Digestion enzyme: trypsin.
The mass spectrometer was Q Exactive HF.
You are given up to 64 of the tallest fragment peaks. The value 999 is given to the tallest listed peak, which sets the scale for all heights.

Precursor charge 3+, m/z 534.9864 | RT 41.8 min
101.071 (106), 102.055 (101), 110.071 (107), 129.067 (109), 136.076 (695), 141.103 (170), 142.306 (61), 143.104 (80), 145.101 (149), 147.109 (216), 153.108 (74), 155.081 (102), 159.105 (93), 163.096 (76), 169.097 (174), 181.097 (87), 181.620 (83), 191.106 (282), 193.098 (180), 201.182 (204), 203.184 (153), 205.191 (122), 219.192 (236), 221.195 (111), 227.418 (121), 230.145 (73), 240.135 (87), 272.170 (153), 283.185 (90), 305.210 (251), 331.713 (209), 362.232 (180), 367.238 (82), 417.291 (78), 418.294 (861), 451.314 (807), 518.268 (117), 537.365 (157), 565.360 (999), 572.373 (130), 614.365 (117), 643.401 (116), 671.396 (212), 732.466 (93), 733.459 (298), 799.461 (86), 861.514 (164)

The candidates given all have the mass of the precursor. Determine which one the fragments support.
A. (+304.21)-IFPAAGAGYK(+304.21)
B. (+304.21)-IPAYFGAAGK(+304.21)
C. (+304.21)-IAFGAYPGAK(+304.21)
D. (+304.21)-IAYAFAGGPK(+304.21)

Answer: A

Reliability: very strong
Assigned peaks: y1 at 451.314 | y3 at 671.396 | y5 at 799.461 | b1 at 418.294 | b2 at 565.360 | b4 at 733.459 | b6 at 861.514 | a2 at 537.365 | internal AG-CO at 101.071 | internal AG at 129.067 | internal PA-CO at 141.103 | internal PA at 169.097 | Y immonium at 136.076 | cleaved tag at 305.210